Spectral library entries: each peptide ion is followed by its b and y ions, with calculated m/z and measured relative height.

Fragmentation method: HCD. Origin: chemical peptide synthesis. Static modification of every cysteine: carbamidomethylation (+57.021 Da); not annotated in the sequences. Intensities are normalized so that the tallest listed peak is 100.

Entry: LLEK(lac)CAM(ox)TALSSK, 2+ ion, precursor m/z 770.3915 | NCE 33
• 147.113; 41 "y1"
• 227.175; 87 "b2"
• 234.145; 28 "y2"
• 321.177; 100 "y3"
• 356.218; 19 "b3"
• 434.261; 46 "y4"
• 505.298; 37 "y5"
• 556.334; 15 "b4"
• 606.346; 43 "y6"
• 753.381; 34 "y7"
• 824.418; 47 "y8"
• 1306.638; 37 "b11"

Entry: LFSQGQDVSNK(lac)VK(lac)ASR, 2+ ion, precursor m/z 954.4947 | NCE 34
• 175.119; 14 "y1"
• 261.160; 23 "b2"
• 262.151; 19 "y2"
• 333.188; 34 "y3"
• 348.192; 6 "b3"
• 476.250; 2 "b4"
• 533.304; 46 "y4"
• 632.373; 26 "y5"
• 776.357; 3 "b7"
• 832.489; 14 "y6"
• 946.532; 26 "y7"
• 1033.564; 100 "y8"
• 1132.632; 41 "y9"
• 1247.659; 55 "y10"
• 1375.718; 20 "y11"
• 1432.739; 63 "y12"
• 1560.798; 4 "y13"
• 1647.830; 14 "y14"

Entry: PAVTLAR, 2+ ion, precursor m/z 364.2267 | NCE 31
• 169.097; 91 "b2"
• 175.119; 39 "y1"
• 230.648; 1 "y4^2+"
• 246.156; 6 "y2"
• 268.166; 16 "b3"
• 280.182; 2 "y5^2+"
• 359.240; 12 "y3"
• 460.288; 60 "y4"
• 482.297; 4 "b5"
• 553.334; 1 "b6"
• 559.356; 99 "y5"
• 630.393; 100 "y6"